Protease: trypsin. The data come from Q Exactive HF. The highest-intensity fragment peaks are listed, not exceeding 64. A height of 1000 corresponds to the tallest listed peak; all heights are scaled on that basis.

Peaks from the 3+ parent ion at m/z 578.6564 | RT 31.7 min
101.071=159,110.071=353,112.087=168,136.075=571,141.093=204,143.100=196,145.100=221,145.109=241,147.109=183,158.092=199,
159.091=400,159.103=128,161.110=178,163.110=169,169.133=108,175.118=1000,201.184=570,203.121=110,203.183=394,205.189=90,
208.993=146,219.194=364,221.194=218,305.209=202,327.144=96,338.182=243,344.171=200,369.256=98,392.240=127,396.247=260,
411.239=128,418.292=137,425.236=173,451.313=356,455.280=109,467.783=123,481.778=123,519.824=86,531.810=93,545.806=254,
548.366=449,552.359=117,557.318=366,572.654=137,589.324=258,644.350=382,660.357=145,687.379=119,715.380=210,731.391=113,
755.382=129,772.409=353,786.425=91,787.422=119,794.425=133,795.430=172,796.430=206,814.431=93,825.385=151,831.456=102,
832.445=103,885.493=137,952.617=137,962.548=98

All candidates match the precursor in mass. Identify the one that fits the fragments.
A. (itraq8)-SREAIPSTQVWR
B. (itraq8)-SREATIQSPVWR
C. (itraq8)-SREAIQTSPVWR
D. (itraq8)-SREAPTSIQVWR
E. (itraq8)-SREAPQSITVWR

B, (itraq8)-SREATIQSPVWR.

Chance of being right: 99%
Interpreted peaks:
175.118: y1
557.318: y4
644.350: y5
772.409: y6
885.493: y7
392.240: b1
425.236: b5^2+
962.548: b6
481.778: b6^2+
545.806: b7^2+
589.324: b8^2+
687.379: b10^2+
158.092: y1-NH3
344.171: y2-NH3
755.382: y6-NH3
660.357: b3-NH3
731.391: b4-NH3
831.456: b5-H2O
832.445: b5-NH3
572.654: prec-H2O^3+
101.071: immonium Q
112.087: immonium R-NH3
159.091: immonium W
305.209: whole tag